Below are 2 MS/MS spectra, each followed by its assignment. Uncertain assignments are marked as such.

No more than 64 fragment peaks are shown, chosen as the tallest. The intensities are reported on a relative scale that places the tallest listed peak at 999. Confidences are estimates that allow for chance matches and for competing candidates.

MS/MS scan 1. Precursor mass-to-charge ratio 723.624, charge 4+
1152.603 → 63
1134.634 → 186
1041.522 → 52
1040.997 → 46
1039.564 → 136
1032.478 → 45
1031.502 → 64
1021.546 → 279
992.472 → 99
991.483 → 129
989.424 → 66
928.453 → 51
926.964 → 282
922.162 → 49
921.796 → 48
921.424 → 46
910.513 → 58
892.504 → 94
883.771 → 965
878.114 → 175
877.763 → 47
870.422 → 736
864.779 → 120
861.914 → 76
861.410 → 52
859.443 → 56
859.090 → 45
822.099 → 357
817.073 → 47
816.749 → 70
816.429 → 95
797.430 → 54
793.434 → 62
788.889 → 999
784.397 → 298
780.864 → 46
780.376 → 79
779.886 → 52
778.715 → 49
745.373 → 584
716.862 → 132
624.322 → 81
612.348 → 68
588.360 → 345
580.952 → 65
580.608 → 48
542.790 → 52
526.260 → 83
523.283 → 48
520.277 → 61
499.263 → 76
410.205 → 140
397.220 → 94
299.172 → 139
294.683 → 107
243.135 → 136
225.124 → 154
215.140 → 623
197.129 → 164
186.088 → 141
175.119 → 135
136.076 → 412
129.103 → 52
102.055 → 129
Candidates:
1) ELGQLNRVEIYSGGQYMHLDGVTRR [75%]
Peaks accounted for: y1 (175.119), y5 (588.360), y5++ (294.683), y9++ (542.790), y10++ (624.322), y12++ (716.862), y13++ (745.373), y14++ (788.889), y14+++ (526.260), y15++ (870.422), y16++ (926.964), y17++ (991.483), y20+++ (784.397), y21+++ (822.099), y22+++ (864.779), b2 (243.135), b8 (910.513), b9 (1039.564), b9++ (520.277), y14-H2O++ (779.886), y14-NH3++ (780.376), y15-H2O++ (861.410), y15-NH3++ (861.914), b2-H2O (225.124), b4-H2O (410.205), b7-H2O (793.434), b7-H2O++ (397.220), b8-H2O (892.504), b9-H2O (1021.546), b10-H2O (1134.634), a1 (102.055), a2 (215.140), int. GQ (186.088), int. LGQ (299.172), int. NRVE (499.263), Imm-Y (136.076)

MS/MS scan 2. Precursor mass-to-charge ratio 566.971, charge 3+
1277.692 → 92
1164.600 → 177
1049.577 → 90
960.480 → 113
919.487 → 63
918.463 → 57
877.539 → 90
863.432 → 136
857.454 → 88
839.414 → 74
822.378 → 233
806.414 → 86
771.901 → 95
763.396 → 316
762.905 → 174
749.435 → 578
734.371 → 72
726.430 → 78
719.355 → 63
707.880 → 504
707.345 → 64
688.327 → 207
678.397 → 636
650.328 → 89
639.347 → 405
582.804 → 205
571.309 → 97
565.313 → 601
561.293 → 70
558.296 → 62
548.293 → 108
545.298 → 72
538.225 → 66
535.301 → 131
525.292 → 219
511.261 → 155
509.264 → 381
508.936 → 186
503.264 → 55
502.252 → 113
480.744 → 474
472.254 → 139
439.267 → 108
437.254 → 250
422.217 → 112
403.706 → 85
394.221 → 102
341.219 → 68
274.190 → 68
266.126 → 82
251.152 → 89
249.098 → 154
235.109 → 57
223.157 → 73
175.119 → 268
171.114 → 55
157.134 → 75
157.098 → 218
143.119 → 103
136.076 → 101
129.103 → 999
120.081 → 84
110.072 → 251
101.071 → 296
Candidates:
1) GVQHLDGDKALQYVR [75%]
Peaks accounted for: y1 (175.119), y2 (274.190), y3 (437.254), y4 (565.313), y5 (678.397), y6 (749.435), y7 (877.539), y7++ (439.267), y9 (1049.577), y9++ (525.292), y10 (1164.600), y10++ (582.804), y11 (1277.692), y11++ (639.347), y12++ (707.880), y12+++ (472.254), y13++ (771.901), b2 (157.098), b4 (422.217), b5 (535.301), b6 (650.328), b7 (707.345), b8 (822.378), b10++ (511.261), b14++ (762.905), y4-NH3 (548.293), y13-NH3++ (763.396), b10-H2O++ (502.252), a2 (129.103), a4 (394.221), precursor-NH3+++ (561.293), int. HL-CO (223.157), int. HL (251.152), int. QH (266.126), Imm-Q (101.071), Imm-H (110.072), Imm-Y (136.076)

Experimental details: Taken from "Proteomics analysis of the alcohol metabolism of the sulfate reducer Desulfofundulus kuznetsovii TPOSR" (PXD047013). The analysed material came from Desulfofundulus sp. TPOSR. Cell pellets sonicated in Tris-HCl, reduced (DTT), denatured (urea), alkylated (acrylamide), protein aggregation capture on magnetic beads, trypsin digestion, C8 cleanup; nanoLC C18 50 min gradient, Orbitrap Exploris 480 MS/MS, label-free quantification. Sample details: strain: TPOSR (DSM 110707); genome: GCF_011393055.1; material: cells; treatment: lactate (20 mM) as electron donor; time: mid-exponential phase. Cleavage enzyme: trypsin. Mass spectrometer Orbitrap Exploris 480, fragmentation HCD.